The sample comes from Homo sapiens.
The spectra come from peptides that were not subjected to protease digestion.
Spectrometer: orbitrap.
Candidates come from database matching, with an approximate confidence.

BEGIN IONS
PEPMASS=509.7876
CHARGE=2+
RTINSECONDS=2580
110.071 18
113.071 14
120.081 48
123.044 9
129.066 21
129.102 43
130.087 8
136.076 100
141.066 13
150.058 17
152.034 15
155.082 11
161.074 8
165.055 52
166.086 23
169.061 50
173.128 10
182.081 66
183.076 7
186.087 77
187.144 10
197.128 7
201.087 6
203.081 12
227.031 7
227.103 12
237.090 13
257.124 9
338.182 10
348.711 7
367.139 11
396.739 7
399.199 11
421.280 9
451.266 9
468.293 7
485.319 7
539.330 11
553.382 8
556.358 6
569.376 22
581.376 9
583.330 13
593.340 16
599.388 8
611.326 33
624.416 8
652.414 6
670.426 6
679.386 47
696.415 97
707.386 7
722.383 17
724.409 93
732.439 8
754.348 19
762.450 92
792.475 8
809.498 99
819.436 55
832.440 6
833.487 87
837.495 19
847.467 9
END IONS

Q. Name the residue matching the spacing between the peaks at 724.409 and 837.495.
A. Peak-to-peak difference 113.086; matches leucine or isoleucine (L/I), residue mass 113.084.

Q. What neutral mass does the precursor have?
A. Neutral mass: 1017.561 Da; formula: (m/z − 1.00728) × 2.

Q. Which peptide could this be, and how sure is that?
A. GQAPRTLIY [confident, 99%]

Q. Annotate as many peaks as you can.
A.
- 182.081: y1
- 762.450: y6
- 833.487: y7
- 186.087: b2
- 257.124: b3
- 611.326: b6
- 724.409: b7
- 837.495: b8
- 169.061: b2-17
- 707.386: b7-17
- 583.330: a6
- 696.415: a7
- 809.498: a8
- 468.293: PRTL internal
- 581.376: PRTLI internal
- 136.076: imm Y